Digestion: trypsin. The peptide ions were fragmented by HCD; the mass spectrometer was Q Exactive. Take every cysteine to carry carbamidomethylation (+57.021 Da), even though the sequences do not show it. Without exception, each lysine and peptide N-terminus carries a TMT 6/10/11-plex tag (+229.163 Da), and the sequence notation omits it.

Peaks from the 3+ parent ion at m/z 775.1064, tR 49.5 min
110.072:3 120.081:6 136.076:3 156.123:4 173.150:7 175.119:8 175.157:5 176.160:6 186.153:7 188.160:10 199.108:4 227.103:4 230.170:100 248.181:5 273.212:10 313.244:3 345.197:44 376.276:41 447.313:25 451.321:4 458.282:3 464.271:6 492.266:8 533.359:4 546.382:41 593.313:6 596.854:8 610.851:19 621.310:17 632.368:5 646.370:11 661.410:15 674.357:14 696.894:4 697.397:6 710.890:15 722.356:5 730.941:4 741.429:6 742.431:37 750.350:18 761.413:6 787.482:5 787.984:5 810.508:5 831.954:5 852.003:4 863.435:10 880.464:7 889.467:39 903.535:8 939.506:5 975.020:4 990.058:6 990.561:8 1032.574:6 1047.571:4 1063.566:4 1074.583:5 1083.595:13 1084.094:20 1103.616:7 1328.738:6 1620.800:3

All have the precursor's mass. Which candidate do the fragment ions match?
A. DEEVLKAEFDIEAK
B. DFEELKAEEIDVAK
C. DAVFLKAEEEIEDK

It's B: DFEELKAEEIDVAK. Compare the matched b and y ions: 4 for A, 21 for B and 3 for C.

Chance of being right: 0.99
Matched peaks:
120.081  Imm-F
230.170  cleaved tag
345.197  b1
376.276  y1
447.313  y2
464.271  a2
492.266  b2
546.382  y3
593.313  a3
610.851  b6(2+)
621.310  b3
646.370  b7(2+)
661.410  y4
710.890  b8(2+)
722.356  a4
730.941  y9(2+)
750.350  b4
787.482  y10(2+)
787.984  y10(2+) iso1
831.954  b10(2+)
852.003  y11(2+)
863.435  b5
880.464  b11-18(2+)
889.467  b11(2+)
903.535  y6
990.058  y13(2+)
990.561  y13(2+) iso1
1032.574  y7
1103.616  y8